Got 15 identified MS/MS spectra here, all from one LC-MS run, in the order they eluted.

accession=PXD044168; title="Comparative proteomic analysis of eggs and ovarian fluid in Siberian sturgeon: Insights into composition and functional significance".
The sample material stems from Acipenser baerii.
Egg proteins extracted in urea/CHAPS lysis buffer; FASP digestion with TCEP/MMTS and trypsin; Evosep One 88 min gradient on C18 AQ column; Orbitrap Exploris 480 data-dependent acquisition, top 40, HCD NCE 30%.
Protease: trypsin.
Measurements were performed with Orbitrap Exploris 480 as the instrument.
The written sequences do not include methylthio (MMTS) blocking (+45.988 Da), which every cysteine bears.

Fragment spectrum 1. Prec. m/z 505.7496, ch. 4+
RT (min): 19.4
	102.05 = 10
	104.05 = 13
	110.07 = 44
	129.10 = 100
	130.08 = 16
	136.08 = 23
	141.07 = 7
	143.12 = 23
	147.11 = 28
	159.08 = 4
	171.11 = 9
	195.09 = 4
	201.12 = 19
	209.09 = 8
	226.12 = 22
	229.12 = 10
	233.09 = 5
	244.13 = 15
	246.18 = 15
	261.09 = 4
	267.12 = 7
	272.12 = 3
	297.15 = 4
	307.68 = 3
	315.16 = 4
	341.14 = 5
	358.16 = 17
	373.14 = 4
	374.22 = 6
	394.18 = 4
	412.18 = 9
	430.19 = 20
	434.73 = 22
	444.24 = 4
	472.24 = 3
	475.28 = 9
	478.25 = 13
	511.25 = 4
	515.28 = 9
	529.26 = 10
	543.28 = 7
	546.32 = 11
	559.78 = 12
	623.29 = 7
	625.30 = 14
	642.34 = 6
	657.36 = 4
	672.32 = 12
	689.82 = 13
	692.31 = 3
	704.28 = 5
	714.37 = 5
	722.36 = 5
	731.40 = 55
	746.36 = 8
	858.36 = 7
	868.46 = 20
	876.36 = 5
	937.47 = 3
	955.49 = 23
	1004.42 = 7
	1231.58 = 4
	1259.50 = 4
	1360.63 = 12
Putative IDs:
* VADKDIEMYSHGQATQVK (prob. 0.99)
Backbone bonds with an ion: 12 of 17 | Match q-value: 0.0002 | Protein match: Guanylate cyclase (EOD39_8564, A0A662YZ26) | Observed mass: 2018.969 Da
Explained peaks:
imm E	102.05
imm M	104.05
imm H	110.07
y1-18	129.10
imm Y	136.08
a2	143.12
y1	147.11
b2	171.11
int. DI-28	201.12
int. DI	229.12
int. EM-28	233.09
int. DK	244.13
y2	246.18
int. EM	261.09
int. ADK	315.16
int. DIE	358.16
int. ADKD	430.19
y8^2+	434.73
int. DKDI	472.24
y4	475.28
y9^2+	478.25
b5-18	511.25
b5	529.26
y5	546.32
y10^2+	559.78
y11^2+	625.30
b6	642.34
y6-17	657.36
y12^2+	689.82
y7-17	714.37
y7	731.40
y13^2+	746.36
y8	868.46
y9	955.49
y11-18	1231.58
y12-18	1360.63

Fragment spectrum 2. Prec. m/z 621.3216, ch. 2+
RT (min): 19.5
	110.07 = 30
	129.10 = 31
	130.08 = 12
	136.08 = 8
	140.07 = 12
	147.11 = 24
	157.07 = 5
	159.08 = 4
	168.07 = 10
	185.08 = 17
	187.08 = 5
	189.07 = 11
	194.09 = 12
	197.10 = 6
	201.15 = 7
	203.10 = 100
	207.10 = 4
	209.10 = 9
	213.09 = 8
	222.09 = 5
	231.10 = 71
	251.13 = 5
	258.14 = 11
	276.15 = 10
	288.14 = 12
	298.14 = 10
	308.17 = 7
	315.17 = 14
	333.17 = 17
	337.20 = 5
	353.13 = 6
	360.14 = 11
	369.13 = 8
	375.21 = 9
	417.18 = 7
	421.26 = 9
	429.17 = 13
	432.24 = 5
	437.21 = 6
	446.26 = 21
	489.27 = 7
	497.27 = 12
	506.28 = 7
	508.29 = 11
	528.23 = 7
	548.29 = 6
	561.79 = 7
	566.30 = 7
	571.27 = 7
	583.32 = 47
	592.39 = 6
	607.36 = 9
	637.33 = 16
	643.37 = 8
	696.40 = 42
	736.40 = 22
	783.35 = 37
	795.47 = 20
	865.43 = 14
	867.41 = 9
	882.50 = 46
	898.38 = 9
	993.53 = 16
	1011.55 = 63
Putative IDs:
* TEESVIHAVEK (prob. 0.99)
Backbone bonds with an ion: 9 of 10 | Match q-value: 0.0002 | Observed mass: 1240.629 Da
Explained peaks:
imm H	110.07
y1-17	130.08
y1	147.11
a2	203.10
int. HA	209.10
b2-18	213.09
b2	231.10
y2-18	258.14
y2	276.15
int. HAV	308.17
b3	360.14
int. VIHA	421.26
int. HAVE	437.21
y4	446.26
y9-18^2+	497.27
y9^2+	506.28
b5-18	528.23
y10-18^2+	561.79
y5-17	566.30
y5	583.32
y6	696.40
y7	795.47
b8	867.41
y8	882.50
y9-18	993.53
y9	1011.55

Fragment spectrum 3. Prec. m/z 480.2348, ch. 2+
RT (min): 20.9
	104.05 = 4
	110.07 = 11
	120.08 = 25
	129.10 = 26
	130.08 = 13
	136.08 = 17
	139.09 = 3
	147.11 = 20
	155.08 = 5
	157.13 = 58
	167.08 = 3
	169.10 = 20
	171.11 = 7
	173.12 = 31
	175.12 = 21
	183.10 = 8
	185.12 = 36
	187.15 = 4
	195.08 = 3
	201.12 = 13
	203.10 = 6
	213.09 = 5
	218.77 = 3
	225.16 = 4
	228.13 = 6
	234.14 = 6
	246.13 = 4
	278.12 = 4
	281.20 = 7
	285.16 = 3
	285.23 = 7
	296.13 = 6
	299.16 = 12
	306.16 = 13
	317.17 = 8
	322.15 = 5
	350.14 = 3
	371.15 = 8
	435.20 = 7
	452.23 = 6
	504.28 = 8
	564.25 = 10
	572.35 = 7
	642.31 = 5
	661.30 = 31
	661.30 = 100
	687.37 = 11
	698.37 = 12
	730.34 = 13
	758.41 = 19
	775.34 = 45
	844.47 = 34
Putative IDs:
* ALNPEEMR (prob. 0.99)
Backbone bonds with an ion: 6 of 7 | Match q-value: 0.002 | Observed mass: 958.455 Da
Explained peaks:
imm M	104.05
a2	157.13
y1	175.12
y2	306.16
y5-18^2+	322.15
y3	435.20
y4	564.25
y5	661.30
y6	775.34

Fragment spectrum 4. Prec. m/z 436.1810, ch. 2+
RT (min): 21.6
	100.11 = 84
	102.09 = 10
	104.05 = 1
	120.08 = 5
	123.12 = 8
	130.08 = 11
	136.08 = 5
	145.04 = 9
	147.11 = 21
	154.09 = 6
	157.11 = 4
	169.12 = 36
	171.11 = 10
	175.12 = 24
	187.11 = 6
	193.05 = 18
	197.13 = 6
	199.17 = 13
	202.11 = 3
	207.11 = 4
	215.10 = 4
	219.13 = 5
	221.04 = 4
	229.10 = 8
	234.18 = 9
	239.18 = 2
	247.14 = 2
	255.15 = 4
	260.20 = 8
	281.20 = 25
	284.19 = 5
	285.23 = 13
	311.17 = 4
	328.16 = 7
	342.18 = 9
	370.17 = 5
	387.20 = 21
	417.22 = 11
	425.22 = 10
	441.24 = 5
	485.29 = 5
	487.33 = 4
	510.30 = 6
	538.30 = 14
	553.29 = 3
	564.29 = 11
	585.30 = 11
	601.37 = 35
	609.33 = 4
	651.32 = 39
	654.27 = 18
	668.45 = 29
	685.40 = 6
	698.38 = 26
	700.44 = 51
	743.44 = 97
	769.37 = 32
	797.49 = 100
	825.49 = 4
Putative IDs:
* ACSFNQR (prob. 0.90)
Backbone bonds with an ion: 4 of 6 | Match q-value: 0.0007 | Protein match: Zona pellucida sperm-binding protein 3-like (ZP3, A0AAD8D2L1) | Observed mass: 870.347 Da
Explained peaks:
imm F	120.08
y1	175.12
a2	193.05
b2	221.04
y3	417.22
y4	564.29
y5	651.32

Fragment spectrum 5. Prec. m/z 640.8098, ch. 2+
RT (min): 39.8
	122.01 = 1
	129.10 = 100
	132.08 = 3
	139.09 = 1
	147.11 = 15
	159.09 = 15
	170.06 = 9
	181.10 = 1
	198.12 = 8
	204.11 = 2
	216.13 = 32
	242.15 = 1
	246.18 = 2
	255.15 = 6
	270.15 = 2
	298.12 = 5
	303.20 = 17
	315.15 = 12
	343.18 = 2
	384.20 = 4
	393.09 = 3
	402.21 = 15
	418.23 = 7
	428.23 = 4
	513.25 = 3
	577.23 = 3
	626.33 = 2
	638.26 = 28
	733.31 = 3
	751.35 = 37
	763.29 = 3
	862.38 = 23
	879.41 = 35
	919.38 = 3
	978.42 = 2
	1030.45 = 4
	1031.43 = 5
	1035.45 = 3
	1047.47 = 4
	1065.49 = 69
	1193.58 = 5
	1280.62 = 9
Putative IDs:
* SKWQICADGVK (prob. 0.99)
Backbone bonds with an ion: 9 of 10 | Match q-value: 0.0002 | Protein match: Vitellogenin (EOD39_12989, A0A662YPP2) | Observed mass: 1279.605 Da
Explained peaks:
y1-18	129.10
y1	147.11
imm W	159.09
b2-18	198.12
b2	216.13
int. QI	242.15
y2	246.18
y3	303.20
int. WQ	315.15
b3-18	384.20
int. CADG	393.09
b3	402.21
y4	418.23
int. WQI	428.23
b4-17	513.25
int. WQIC	577.23
b5-17	626.33
y6	638.26
y7	751.35
y8-17	862.38
y8	879.41
b8	978.42
b9	1035.45
y9-18	1047.47
y9	1065.49
y10	1193.58

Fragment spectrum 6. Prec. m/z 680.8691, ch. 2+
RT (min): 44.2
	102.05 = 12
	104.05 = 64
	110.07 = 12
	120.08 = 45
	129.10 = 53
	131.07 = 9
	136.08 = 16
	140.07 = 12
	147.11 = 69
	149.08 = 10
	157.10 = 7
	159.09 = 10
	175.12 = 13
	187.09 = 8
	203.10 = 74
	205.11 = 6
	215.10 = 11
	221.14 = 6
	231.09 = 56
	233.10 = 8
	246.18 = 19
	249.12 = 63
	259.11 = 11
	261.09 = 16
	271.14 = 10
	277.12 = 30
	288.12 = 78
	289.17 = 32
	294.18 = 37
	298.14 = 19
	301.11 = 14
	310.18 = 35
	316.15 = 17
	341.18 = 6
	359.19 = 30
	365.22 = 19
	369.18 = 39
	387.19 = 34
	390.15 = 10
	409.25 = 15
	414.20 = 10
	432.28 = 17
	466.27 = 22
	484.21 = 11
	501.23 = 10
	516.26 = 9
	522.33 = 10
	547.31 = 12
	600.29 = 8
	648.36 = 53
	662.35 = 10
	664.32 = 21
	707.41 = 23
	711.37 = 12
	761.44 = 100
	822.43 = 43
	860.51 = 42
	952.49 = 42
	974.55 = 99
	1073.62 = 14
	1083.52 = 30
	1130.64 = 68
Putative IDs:
* TEGVNVLTDSVVK (prob. 0.99)
Backbone bonds with an ion: 9 of 12 | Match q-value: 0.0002 | Observed mass: 1359.724 Da
Explained peaks:
int. GV	157.10
a2	203.10
b2	231.09
y2	246.18
int. GVN	271.14
b3	288.12
a4	359.19
b4-18	369.18
b4	387.19
y4	432.28
b5-17	484.21
b5	501.23
y5	547.31
b6	600.29
y6	648.36
y7	761.44
y8	860.51
y9	974.55
y10	1073.62
y11	1130.64

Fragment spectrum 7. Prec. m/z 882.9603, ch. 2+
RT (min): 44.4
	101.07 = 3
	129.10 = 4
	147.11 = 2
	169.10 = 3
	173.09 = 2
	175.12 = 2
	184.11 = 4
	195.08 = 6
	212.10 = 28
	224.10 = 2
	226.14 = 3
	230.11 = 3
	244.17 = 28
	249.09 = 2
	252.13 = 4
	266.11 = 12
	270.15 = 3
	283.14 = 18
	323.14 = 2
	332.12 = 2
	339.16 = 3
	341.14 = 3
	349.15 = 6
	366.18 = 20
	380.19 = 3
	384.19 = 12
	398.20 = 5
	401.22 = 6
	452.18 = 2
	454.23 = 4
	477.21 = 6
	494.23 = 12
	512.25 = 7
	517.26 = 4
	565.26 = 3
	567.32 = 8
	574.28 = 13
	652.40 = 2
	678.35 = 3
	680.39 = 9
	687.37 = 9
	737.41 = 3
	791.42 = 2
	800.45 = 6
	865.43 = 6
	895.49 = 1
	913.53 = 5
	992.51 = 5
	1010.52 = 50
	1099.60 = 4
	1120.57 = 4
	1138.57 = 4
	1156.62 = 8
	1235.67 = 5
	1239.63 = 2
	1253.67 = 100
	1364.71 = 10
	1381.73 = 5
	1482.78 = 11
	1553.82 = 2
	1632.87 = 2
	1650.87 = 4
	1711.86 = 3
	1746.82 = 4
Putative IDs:
* NPATQPGGELLLGGTDPK (prob. 0.99)
Backbone bonds with an ion: 14 of 17 | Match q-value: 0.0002 | Observed mass: 1763.906 Da
Explained peaks:
imm Q	101.07
y1	147.11
int. PA	169.10
int. AT	173.09
a2	184.11
b2-17	195.08
b2	212.10
int. TQ	230.11
y2	244.17
b3-17	266.11
b3	283.14
b4-18	366.18
b4	384.19
int. PATQ	398.20
int. PGGEL	454.23
b5-18	494.23
b5	512.25
y5	517.26
int. PGGELL	567.32
y6	574.28
y7	687.37
y8	800.45
y9	913.53
y11	1099.60
y12	1156.62
y13-18	1235.67
y13	1253.67
y14-17	1364.71
y14	1381.73
y15	1482.78
y16	1553.82
y17-18	1632.87
y17	1650.87

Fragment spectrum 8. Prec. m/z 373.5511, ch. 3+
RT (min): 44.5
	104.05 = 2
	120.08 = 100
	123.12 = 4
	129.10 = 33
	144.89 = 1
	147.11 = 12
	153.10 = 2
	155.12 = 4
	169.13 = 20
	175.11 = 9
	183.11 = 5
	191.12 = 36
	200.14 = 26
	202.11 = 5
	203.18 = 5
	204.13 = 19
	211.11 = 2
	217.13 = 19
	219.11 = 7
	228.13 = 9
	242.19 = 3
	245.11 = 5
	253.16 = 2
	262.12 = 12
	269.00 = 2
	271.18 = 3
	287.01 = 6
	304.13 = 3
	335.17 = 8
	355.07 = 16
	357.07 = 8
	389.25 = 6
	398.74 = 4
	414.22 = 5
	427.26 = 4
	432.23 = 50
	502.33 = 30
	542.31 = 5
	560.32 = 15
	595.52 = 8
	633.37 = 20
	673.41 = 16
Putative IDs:
* AFNLLKPMGK (prob. 0.99)
Backbone bonds with an ion: 7 of 9 | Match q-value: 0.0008 | Observed mass: 1117.631 Da
Explained peaks:
imm M	104.05
imm F	120.08
y1-18	129.10
y1	147.11
a2	191.12
int. NL-28	200.14
y2	204.13
b2	219.11
int. NL	228.13
int. LK	242.19
int. FN	262.12
y3	335.17
y4-18	414.22
y4	432.23
y5	560.32
y6	673.41

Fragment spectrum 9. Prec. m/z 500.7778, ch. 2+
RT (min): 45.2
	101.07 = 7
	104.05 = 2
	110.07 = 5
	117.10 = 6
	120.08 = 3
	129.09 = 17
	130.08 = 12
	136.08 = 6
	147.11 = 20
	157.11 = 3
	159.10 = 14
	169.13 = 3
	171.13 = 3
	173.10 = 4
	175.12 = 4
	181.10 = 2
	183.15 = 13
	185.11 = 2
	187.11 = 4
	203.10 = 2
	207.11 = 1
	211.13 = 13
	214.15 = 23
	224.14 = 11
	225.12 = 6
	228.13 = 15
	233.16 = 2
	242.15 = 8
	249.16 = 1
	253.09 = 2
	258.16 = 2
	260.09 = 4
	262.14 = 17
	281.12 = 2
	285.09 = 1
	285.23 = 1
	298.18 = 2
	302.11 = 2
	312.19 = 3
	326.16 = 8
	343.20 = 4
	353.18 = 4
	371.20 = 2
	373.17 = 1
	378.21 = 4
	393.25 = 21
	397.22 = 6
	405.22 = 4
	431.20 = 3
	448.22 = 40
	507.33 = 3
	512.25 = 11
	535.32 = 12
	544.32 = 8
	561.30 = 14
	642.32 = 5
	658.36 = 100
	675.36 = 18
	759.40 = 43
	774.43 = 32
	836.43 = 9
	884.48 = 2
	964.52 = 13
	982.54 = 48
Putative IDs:
* QLTPIWDK (prob. 0.99)
Backbone bonds with an ion: 6 of 7 | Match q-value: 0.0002 | Protein match: protein disulfide-isomerase (EOD39_11832, A0A444UMM9) | Observed mass: 999.541 Da
Explained peaks:
a1	101.07
y1	147.11
a2	214.15
b2-18	224.14
b2	242.15
y2	262.14
int. WD	302.11
int. LTP	312.19
b3	343.20
y6-18^2+	371.20
int. PIW	397.22
y3-17	431.20
y3	448.22
int. PIWD	512.25
b5-18	535.32
y4	561.30
y5	658.36
y6	759.40
b7-18	836.43

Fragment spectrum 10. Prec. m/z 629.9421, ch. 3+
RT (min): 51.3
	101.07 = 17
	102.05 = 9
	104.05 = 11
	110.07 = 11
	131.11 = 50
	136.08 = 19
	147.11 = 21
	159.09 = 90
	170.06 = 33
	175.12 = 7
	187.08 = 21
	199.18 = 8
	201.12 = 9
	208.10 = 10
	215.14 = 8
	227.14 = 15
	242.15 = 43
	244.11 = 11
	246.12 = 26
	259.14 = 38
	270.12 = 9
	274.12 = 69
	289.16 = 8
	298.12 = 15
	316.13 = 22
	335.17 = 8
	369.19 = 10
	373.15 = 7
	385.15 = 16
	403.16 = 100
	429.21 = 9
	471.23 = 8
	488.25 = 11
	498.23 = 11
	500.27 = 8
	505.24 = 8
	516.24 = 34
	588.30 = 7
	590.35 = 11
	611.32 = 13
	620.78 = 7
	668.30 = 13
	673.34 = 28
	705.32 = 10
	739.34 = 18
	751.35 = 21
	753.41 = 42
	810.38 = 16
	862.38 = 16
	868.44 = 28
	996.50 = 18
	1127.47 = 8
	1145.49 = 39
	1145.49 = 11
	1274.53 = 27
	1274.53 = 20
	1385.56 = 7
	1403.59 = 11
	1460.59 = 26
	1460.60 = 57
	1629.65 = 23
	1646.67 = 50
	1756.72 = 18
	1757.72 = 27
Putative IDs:
* IQWGEECQDYRVGMK (prob. 0.99)
Backbone bonds with an ion: 11 of 14 | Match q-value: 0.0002 | Protein match: Vitellogenin-like (AOXY_G13922, A0AAD8G1Q3) | Observed mass: 1886.804 Da
Explained peaks:
imm M	104.05
imm Y	136.08
y1	147.11
imm W	159.09
b2	242.15
y3	335.17
int. WGE	373.15
y5	590.35
y6	753.41
y7	868.44
y8	996.50
y9-18	1127.47
y9	1145.49
y10	1274.53
y11-18	1385.56
y11	1403.59
y12	1460.60
y13-17	1629.65
y13	1646.67
y14-18	1756.72
y14-17	1757.72

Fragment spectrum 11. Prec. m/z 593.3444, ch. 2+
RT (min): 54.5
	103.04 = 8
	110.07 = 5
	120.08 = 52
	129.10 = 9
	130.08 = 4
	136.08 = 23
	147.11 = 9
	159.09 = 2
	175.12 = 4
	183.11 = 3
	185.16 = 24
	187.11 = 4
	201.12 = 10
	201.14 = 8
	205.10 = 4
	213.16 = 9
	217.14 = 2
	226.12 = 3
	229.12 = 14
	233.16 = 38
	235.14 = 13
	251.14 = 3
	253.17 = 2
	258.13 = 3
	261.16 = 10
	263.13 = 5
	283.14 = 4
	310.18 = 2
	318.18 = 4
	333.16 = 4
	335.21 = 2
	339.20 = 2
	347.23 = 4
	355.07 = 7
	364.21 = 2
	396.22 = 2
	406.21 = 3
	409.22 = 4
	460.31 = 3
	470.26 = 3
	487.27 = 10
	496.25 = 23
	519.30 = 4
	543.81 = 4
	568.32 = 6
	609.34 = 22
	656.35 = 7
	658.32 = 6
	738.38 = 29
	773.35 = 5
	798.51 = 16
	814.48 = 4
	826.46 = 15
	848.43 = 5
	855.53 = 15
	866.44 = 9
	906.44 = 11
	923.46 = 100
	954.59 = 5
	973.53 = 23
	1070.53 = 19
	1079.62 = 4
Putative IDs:
* VLFGLHLMQK (prob. 0.99)
Backbone bonds with an ion: 6 of 9 | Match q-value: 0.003 | Observed mass: 1184.674 Da
Explained peaks:
imm H	110.07
imm F	120.08
b2	213.16
y3	406.21
y8^2+	487.27
y4	519.30
y9^2+	543.81
y5	656.35
y7	826.46
y8	973.53
Likely interfering peptide: LFGQEISFSR (2+), giving y1 175.12, b2 261.16, b3 318.18, y3 409.22, y4 496.25, y5 609.34, y6 738.38, y7 866.44, y8 923.46, y9 1070.53

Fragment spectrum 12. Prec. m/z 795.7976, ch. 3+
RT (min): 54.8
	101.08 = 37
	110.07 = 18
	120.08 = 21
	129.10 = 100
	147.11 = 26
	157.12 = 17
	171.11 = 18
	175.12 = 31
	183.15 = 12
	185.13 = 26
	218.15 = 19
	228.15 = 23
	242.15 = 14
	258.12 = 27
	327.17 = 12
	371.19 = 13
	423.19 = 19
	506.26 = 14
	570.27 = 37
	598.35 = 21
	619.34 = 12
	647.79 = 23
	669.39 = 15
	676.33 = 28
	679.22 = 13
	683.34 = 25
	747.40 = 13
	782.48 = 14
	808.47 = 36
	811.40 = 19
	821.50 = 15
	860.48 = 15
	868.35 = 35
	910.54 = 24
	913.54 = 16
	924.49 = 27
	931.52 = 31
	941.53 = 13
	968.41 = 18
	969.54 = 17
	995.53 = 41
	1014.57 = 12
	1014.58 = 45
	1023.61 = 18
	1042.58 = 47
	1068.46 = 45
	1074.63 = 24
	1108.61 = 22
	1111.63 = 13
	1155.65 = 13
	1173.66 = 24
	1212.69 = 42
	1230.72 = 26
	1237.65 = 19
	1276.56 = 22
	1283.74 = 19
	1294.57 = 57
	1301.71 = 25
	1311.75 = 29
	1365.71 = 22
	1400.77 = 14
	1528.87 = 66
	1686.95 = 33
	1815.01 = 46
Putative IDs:
* TPTALRPAPHLGVFQVQLQIAK (prob. 0.90)
Backbone bonds with an ion: 8 of 21 | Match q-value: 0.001 | Protein match: Uncharacterized protein (AOXY_G25751, A0AAD8CS20) | Observed mass: 2384.371 Da
Explained peaks:
imm H	110.07
imm F	120.08
y1-18	129.10
y1	147.11
a2	171.11
y2	218.15
b4	371.19
y7-17	782.48
b8	808.47
y8-17	910.54
a10	1014.58
b10	1042.58
y9	1074.63
b21-17^2+	1111.63
b12	1212.69
y11	1230.72
b13	1311.75

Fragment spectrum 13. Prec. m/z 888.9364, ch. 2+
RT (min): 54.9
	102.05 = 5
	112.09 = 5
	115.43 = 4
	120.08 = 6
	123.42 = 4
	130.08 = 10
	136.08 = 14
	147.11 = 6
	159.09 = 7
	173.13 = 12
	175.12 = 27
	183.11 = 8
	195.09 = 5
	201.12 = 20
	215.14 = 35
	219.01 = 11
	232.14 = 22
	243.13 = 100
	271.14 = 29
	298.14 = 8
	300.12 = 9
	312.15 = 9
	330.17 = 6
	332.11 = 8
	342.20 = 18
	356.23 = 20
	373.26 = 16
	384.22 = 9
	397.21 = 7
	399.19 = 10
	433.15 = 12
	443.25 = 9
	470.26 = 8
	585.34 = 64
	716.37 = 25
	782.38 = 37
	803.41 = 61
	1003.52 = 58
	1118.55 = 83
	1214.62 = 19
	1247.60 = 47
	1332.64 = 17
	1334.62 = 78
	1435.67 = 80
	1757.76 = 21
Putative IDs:
* LEVTSEDLSSMPDVVR (prob. 0.99)
Backbone bonds with an ion: 11 of 15 | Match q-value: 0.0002 | Protein match: ubiquitinyl hydrolase 1 (EOD39_14453, A0A662YLN8) | Observed mass: 1775.858 Da
Explained peaks:
imm R-17	112.09
int. VT-28	173.13
y1	175.12
int. VT-18	183.11
int. VT	201.12
a2	215.14
b2	243.13
int. PDV	312.15
int. EVT	330.17
int. SED	332.11
b3	342.20
y3-17	356.23
y3	373.26
int. TSED	433.15
b4	443.25
y5	585.34
y6	716.37
y7	803.41
y9	1003.52
y10	1118.55
y11	1247.60
y12	1334.62
y13	1435.67

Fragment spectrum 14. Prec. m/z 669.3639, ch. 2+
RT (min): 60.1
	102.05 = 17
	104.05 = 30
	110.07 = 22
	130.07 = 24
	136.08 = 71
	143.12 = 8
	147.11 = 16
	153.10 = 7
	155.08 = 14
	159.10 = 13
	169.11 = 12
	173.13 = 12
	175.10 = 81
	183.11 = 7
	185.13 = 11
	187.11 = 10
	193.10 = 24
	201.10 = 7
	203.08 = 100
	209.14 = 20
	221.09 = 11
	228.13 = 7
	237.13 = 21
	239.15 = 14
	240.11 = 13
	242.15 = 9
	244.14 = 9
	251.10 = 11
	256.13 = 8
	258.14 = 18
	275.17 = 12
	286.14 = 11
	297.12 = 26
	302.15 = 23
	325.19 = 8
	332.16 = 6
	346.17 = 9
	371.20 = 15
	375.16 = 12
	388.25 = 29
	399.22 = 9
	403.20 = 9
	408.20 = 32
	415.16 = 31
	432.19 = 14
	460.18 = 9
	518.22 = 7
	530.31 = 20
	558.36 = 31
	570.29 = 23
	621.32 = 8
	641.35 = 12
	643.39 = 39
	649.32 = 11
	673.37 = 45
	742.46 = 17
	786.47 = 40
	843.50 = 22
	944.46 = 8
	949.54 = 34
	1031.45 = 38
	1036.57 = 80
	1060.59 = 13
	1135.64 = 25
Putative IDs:
* MAVSYIDGILQK (prob. 0.90)
Backbone bonds with an ion: 7 of 11 | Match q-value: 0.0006 | Observed mass: 1336.713 Da
Explained peaks:
imm M	104.05
imm Y	136.08
y1	147.11
b2	203.08
y2-17	258.14
y2	275.17
int. IDG	286.14
b3	302.15
int. IDGI	399.22
y5	558.36
y7	786.47
y8	949.54
y9	1036.57
y10	1135.64

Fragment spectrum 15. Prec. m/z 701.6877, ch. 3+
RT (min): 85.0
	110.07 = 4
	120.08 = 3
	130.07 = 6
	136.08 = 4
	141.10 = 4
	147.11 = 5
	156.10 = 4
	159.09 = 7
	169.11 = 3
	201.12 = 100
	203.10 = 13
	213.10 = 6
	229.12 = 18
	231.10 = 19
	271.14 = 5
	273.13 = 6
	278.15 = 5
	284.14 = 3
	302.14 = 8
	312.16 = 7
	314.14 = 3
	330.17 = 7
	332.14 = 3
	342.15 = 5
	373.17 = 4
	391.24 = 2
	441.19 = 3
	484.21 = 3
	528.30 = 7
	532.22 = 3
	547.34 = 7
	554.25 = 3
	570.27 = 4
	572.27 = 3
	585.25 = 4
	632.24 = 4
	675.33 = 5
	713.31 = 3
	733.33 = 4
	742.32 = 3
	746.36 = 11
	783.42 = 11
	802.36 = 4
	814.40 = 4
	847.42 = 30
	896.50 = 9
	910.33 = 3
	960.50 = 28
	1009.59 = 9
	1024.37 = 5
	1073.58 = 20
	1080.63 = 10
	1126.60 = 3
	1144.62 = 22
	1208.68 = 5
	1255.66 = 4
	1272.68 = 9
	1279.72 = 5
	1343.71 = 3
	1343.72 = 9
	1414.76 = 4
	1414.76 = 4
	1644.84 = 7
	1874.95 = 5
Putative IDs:
* DITETEAAQALLTAM[Oxidation]HLMK (prob. 0.99)
Backbone bonds with an ion: 16 of 18 | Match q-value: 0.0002 | Observed mass: 2102.041 Da
Explained peaks:
imm H	110.07
y1	147.11
a2	201.12
int. TE-28	203.10
b2	229.12
int. TE	231.10
int. AAQ	271.14
y2	278.15
b3-18	312.16
b3	330.17
int. TET	332.14
int. TEAA	373.17
y3	391.24
b4-18	441.19
y4	528.30
y5	675.33
b7-18	742.32
y6	746.36
y7-64	783.42
y7	847.42
y8-64	896.50
y8	960.50
y9-64	1009.59
y9	1073.58
y10-64	1080.63
y10-18	1126.60
y10	1144.62
y11-64	1208.68
y11-17	1255.66
y11	1272.68
y12-64	1279.72
y12	1343.71
y13	1414.76
y15	1644.84
y17	1874.95